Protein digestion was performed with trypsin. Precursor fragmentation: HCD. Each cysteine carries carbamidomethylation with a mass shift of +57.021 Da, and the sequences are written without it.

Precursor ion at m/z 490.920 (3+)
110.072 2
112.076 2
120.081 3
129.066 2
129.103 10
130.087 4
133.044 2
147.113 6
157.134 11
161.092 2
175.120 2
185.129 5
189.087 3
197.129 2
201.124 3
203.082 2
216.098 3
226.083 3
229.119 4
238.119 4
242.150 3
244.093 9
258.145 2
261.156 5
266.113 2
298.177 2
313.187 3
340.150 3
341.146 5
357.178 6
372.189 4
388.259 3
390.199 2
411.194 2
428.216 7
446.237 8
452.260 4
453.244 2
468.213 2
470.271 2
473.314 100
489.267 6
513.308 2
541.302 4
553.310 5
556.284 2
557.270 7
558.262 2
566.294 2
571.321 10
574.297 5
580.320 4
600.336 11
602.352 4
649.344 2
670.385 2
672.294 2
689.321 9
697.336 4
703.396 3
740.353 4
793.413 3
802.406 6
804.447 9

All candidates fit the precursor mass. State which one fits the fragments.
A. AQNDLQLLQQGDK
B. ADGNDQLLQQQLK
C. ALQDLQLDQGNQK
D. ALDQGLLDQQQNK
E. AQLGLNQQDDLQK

C, which is ALQDLQLDQGNQK.

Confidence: strong
Assigned peaks:
| m/z | ion |
|---|---|
| 129.103 | y_1-H2O |
| 130.087 | y_1-NH3 |
| 147.113 | y_1 |
| 157.134 | a_2 |
| 185.129 | b_2 |
| 258.145 | y_2-NH3 |
| 313.187 | b_3 |
| 357.178 | int LQD |
| 372.189 | y_3-NH3 |
| 428.216 | b_4 |
| 446.237 | y_4 |
| 513.308 | a_5 |
| 541.302 | b_5 |
| 557.270 | y_5-NH3 |
| 574.297 | y_5 |
| 672.294 | y_6-NH3 |
| 689.321 | y_6 |
| 802.406 | y_7 |